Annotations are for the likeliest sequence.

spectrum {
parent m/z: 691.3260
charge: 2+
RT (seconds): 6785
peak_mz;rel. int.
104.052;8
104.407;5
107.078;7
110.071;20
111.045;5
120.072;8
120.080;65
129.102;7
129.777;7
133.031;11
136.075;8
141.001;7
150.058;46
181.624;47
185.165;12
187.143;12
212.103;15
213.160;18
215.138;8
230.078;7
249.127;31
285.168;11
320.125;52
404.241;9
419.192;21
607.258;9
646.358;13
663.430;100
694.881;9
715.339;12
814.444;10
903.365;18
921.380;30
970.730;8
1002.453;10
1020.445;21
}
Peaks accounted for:
| m/z | ion |
|---|---|
| 104.052 | imm(M) |
| 120.080 | imm(F) |
| 150.058 | y1 |
| 185.165 | internal-VL-CO |
| 213.160 | internal-VL |
| 249.127 | y2 |
| 320.125 | b3 |
| 419.192 | b4 |
| 607.258 | b6 |
| 646.358 | y7 |
| 903.365 | b10-H2O |
| 921.380 | b10 |
| 1020.445 | b11 |
Rank 1: DGFVMGEGAGVLVM
Probability: 99%
Theoretical neutral mass: 1380.6418 Da; Precursor error: -3.1 ppm; Explained intensity: 50%; Bonds covered: 8 of 13; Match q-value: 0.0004

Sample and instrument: The sample was taken from Arabidopsis thaliana. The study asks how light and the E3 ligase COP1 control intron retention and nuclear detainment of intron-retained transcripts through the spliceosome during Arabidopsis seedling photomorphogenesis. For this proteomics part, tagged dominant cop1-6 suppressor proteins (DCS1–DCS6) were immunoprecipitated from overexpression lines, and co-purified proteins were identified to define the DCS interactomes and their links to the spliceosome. Sample details: genotype: DCS2 overexpression (YFP tag); treatment: immunoprecipitation bait DCS2 (YFP tag). Proteolytic enzyme: trypsin. Run on Orbitrap Fusion, fragmented with HCD.